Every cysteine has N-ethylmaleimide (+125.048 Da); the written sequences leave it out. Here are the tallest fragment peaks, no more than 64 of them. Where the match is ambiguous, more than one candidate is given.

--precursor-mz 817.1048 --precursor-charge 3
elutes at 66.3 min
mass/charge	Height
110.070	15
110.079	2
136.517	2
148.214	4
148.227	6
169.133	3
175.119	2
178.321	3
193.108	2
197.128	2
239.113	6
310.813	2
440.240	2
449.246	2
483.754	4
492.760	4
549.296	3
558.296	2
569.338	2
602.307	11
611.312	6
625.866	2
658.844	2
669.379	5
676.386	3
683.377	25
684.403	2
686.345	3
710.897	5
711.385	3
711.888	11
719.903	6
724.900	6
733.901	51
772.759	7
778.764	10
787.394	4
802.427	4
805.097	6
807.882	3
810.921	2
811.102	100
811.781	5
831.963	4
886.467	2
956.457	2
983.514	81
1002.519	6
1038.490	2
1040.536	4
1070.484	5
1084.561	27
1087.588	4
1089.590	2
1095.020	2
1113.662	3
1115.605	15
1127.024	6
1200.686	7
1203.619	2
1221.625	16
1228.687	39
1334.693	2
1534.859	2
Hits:
- DRVVVATSSSLLHTPVTLAN[Ammonia-loss]ETR: moderate, 70%
- other: very weak, 30%
Neutral mass: 2448.293 Da
Marked peaks:
  110.070 imm H
  169.133 internal-PV-CO
  175.119 y1
  197.128 internal-PV
  239.113 internal-HT
  449.246 b9-H2O 2+
  492.760 b10-H2O 2+
  549.296 b11-H2O 2+
  569.338 b5
  602.307 y11-H2O 2+
  611.312 y11 2+
  683.377 b13 2+
  686.345 y6
  724.900 b14-H2O 2+
  733.901 b14 2+
  778.764 y22 3+
  787.394 y7
  802.427 y15-H2O 2+
  811.102 p-H2O 3+
  831.963 b16 2+
  886.467 y8
  983.514 y9
  1002.519 b10
  1084.561 y10
  1089.590 y21 2+
  1115.605 b11
  1200.686 a12
  1203.619 y11-H2O
  1221.625 y11
  1228.687 b12
  1334.693 y12

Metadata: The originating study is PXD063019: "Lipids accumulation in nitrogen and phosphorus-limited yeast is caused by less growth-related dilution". The study covers Yarrowia lipolytica and Rhodotorula toruloides. Protein cleavage by trypsin. These are HCD spectra.